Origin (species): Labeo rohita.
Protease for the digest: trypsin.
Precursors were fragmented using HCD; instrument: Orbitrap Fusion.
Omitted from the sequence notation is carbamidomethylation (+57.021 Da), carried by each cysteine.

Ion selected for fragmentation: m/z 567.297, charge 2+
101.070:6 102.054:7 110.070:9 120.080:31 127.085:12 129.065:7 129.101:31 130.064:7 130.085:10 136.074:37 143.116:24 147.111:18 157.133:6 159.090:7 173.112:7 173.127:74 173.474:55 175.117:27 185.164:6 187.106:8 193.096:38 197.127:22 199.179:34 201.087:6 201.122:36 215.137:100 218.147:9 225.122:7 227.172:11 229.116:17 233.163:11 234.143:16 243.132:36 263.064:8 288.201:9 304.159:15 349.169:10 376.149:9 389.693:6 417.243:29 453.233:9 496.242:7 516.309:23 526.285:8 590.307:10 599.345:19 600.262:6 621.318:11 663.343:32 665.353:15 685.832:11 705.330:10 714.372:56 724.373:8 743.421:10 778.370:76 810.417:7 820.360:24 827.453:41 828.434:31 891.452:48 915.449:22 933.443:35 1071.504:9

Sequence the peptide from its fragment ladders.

Precursor at m/z 567.297 and 2+, hence neutral mass 1132.579 Da.

y fragments, read from the C-terminus, starting with one water and one proton (19.018):
y1 175.117: +156.099 = R
y2 304.159: +129.042 = E
y3 417.243: +113.084 = L/I
y4 516.309: +99.066 = V
y5 663.343: +147.034 = M(+15.99)
y6 778.370: +115.027 = D
y7 891.452: +113.082 = L/I
Going from the last y ion to the whole peptide (MH+): 242.13 = perhaps E + L/I, or K + N (order unknown)

These singly charged ions give only part of the sequence: [gap 242.13]LDM[Oxidation]VLER. Mass does not tell L from I, so L stands for either.

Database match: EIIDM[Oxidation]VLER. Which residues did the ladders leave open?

242.13 = EI (calculated 242.127)
The whole peptide comes to 1132.580 Da, against 1132.579 measured.

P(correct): 99%
Fragment matches: {"a2": 215.137, "y6": 778.370, "y6-CH4SO": 714.372, "y7": 891.452, "y7-CH4SO": 827.453, "b2": 243.132, "y5": 663.343, "y3": 417.243, "y1": 175.117, "y4": 516.309, "y5-CH4SO": 599.345, "y2": 304.159, "int. IDM[Oxidation]": 376.149, "b4-H2O": 453.233, "a1": 102.054, "b2-H2O": 225.122, "y6++": 389.693, "b5-H2O": 600.262}